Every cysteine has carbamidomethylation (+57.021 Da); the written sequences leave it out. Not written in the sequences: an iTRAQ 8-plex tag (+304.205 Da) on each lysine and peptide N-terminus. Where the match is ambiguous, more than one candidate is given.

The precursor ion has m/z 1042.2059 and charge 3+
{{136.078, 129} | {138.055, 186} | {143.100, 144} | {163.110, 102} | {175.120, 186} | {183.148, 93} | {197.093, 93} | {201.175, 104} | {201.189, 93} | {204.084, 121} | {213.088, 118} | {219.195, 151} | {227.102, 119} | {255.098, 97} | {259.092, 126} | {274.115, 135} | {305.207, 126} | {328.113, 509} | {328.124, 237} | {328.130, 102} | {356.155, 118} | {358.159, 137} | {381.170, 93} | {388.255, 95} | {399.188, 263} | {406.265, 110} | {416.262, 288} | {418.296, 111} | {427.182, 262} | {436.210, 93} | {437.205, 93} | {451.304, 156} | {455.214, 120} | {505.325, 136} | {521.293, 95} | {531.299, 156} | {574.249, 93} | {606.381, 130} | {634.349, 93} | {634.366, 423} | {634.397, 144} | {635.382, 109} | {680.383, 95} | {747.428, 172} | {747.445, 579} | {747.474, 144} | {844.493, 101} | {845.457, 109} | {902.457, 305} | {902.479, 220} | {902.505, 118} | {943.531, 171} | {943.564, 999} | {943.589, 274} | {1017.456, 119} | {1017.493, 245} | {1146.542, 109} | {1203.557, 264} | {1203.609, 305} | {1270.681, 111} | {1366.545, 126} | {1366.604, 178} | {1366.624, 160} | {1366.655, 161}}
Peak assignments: b6+ (943.564), b4+ (747.445), int PDD (328.113), b3+ (634.366), y3+ (416.262), int VPDD (427.182), y8+ (902.479), y1+ (175.120), y4+ (531.299), b2+ (505.325), a3+ (606.381), Imm-Y (136.078), b9+ (1270.681), b1+ (406.265), y7+ (845.457), b5+ (844.493), int PDDVF (574.249)
Candidate: TVEIPVPDDVFGSVYGENGSNLDQLR - 90%
Mods: only the fixed ones
Chemical formula: C130[13C]7H214N35[15N]O47
Precursor error: +9.3 ppm
Share of listed intensity explained: 40%
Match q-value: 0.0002
Neutral mass: 3123.596 Da
Order not shown by the fragments: P7-D9, V10-N18, S20-L22, Q24-L25

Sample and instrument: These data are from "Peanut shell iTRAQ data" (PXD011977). This one is from Arachis hypogaea. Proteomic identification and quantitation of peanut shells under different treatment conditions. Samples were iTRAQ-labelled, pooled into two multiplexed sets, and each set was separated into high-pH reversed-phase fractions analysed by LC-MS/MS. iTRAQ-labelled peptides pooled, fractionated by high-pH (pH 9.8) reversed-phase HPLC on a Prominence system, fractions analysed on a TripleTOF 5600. Experimental condition: run type: fraction series; material: shell; extract: high-pH reversed-phase peptide fraction; itraq channels: mixed treatment conditions. Proteolytic enzyme: trypsin. Acquired on TripleTOF 5600.